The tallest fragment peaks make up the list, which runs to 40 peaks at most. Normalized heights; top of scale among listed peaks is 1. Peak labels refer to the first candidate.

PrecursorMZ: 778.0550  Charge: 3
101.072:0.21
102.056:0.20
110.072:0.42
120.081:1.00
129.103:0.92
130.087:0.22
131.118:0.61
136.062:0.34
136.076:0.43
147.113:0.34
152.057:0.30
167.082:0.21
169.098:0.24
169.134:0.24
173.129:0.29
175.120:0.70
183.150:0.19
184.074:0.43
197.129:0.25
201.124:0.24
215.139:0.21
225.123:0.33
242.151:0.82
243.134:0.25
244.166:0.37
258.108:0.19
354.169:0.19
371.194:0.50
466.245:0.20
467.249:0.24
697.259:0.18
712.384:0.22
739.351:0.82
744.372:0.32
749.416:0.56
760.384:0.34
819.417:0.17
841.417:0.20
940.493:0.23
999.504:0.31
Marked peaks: y1 147.113, y2 244.166, b2 242.151, b3 371.194, y1-H2O 129.103, y1-NH3 130.087, y7-H3PO4 712.384, y8-H3PO4 841.417, y9-H3PO4 940.493, y16-H3PO4++ 819.417, b2-NH3 225.123, b3-NH3 354.169, b4-NH3 467.249, imm Q 101.072, imm E 102.056
Sequences that fit:
1. LQELLANGIENVVEGEGRS[Phospho]PK (0.90)
Modifications: phosphorylation on S19 | Molecular formula: C96H163N28O37P | Mass error: -1.7 ppm | Bonds covered: 4 of 20 | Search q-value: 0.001 | Protein: SET-3 (set-3, Q7SDP1) | Residues: 940-960 | Taxon: Neurospora crassa

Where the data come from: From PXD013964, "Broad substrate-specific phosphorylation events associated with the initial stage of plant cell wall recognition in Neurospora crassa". Origin (species): Neurospora crassa. Experimental condition: strain: FGSC 2489; genotype: wild type; medium: Vogel's salts, pre-grown on 2% sucrose; treatment: cellobiose; dose: 0.5%; time: 2 minute; extract: IMAC phosphopeptide enrichment. The protein sample was treated with trypsin for digestion. Spectra from Q Exactive.